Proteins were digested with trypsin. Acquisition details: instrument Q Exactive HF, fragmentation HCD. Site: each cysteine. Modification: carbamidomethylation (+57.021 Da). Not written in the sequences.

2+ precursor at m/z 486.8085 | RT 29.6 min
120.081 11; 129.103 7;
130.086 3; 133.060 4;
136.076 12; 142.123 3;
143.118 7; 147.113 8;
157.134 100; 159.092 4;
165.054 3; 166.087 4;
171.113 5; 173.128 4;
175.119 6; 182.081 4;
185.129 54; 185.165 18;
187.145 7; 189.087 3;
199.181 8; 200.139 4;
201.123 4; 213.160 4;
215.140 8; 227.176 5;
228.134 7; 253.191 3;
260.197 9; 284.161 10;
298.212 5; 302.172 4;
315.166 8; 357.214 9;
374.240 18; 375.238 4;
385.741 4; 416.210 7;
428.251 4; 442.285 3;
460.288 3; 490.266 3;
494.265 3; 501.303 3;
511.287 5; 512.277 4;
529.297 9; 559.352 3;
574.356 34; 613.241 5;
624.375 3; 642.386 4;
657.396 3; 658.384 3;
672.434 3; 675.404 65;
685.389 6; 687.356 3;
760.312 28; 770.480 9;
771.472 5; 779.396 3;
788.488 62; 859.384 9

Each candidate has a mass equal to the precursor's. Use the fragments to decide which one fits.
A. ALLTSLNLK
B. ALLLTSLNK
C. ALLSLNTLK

Best fit: A
b and y ion matches: 8 for A, 6 for B and 6 for C.

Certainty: 0.99
Interpreted peaks: 147.113 (y1+ +K) | 260.197 (y2+ +L) | 374.240 (y3+ +N) | 574.356 (y5+ +SL) | 675.404 (y6+ +T) | 788.488 (y7+ +L) | 185.129 (b2+ +AL) | 298.212 (b3+ +L) | 129.103 (y1-H2O+) | 130.086 (y1-NH3+) | 357.214 (y3-NH3+) | 657.396 (y6-H2O+) | 770.480 (y7-H2O+) | 385.741 (y7-H2O++) | 442.285 (y8-H2O++) | 157.134 (a2+) | 173.128 (int. SL-CO) | 187.145 (int. LT-CO) | 189.087 (int. TS) | 199.181 (int. LL-CO) | 200.139 (int. LN-CO) | 201.123 (int. SL) | 215.140 (int. LT) | 227.176 (int. LL) | 228.134 (int. LN) | 284.161 (int. LTS-H2O) | 302.172 (int. LTS) | 315.166 (int. SLN) | 428.251 (int. SLNL)